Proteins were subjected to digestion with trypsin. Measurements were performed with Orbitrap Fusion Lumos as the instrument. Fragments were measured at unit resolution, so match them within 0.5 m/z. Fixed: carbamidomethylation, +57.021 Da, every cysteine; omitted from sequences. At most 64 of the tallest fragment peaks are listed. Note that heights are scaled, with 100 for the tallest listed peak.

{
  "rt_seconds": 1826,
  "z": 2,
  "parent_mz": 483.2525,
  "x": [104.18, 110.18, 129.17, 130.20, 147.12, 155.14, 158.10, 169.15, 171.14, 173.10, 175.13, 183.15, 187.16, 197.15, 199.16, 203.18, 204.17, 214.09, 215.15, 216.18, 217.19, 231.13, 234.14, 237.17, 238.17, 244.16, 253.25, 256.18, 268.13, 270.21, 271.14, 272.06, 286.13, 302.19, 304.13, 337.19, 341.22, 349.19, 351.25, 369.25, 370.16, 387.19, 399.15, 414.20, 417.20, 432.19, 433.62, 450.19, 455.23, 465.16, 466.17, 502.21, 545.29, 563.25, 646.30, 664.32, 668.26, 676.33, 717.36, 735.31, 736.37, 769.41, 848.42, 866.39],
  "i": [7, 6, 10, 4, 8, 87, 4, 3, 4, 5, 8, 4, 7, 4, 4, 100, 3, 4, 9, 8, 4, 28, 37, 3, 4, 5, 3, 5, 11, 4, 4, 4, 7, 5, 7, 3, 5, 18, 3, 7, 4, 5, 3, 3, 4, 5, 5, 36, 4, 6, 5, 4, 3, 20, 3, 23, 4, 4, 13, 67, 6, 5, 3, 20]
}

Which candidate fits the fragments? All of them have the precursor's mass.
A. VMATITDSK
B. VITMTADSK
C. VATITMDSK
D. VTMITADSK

A = VMATITDSK. How many b and y ions match? 11 for A, 5 for B, 7 for C and 5 for D.

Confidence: very high
Fragment matches: {"a2": 203.18, "y7": 735.31, "y2": 234.14, "y4": 450.19, "b2": 231.13, "y6": 664.32, "y8": 866.39, "y5": 563.25, "y3": 349.19, "y7-18": 717.36, "y1-18": 129.17, "y1": 147.12, "y7 M+1": 736.37, "y4-18": 432.19, "b3": 302.19, "y6-18": 646.30, "y8-18": 848.42, "y5-18": 545.29}